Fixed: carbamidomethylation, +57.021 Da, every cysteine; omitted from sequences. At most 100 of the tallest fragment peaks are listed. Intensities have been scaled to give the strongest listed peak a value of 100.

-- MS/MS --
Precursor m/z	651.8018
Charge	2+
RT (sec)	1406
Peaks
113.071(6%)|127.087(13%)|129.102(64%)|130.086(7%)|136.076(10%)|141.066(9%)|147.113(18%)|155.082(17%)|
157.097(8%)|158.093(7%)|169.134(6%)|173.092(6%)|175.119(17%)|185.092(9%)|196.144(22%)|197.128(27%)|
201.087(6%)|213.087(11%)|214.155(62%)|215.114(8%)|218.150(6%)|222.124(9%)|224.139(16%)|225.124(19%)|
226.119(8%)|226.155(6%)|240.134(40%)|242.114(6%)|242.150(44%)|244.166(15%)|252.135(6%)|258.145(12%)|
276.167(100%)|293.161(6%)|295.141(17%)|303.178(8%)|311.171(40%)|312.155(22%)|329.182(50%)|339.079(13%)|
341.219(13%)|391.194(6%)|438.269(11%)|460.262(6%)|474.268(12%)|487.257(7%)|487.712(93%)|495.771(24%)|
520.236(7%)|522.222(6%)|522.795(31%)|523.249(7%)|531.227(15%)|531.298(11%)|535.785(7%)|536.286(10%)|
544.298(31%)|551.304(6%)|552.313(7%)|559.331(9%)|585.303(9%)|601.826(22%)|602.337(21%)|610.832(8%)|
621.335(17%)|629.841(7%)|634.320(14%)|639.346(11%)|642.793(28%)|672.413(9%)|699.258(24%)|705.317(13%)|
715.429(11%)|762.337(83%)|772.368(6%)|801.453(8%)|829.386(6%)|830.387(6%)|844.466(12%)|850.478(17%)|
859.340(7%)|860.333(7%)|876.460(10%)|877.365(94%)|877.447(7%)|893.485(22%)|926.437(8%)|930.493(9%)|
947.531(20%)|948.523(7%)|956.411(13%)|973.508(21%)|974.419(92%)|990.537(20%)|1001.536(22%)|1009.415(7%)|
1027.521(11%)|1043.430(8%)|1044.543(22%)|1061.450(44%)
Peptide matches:
* QLSPN[Deamidated]GGQEDTR (prob. 99%)
Modified residues: deamidation on N5 | Molecular formula: C51H83N17O23 | Mass error: +3.3 ppm | Share of listed intensity explained: 49% | Cleavages seen: 9 of 11 | Protein match: C-Jun-amino-terminal kinase-interacting protein 3 (MAPK8IP3, Q9UPT6) | Protein's organism: Homo sapiens
Fragment ions: internal-SP-28 (157.097); y1-17 (158.093); y1 (175.119); internal-SP (185.092); internal-PN[Deamidated] (213.087); a2 (214.155); b2-18 (224.139); b2-17 (225.124); b2 (242.150); y2 (276.167); b3-18 (311.171); b3-17 (312.155); b3 (329.182); y3 (391.194); y9^2 (487.712); y4 (520.236); y10-18^2 (522.222); b5-18 (523.249); y10^2 (531.227); precursor-18^2 (642.793); y6 (705.317); y7 (762.337); y8-17 (860.333); y8 (877.365); y9-18 (956.411); y9 (974.419); b10-18 (1009.415); y10-18 (1043.430); y10 (1061.450)

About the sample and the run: Derived from Homo sapiens. Experimental condition: clinical group: histologically normal; time: adult; material: retina; extract: basic reversed-phase peptide fractionation; method: basic reversed-phase fractionation, LTQ Orbitrap Elite; fraction: 10. Enzyme used for proteolysis: trypsin. Fragmentation mode: HCD.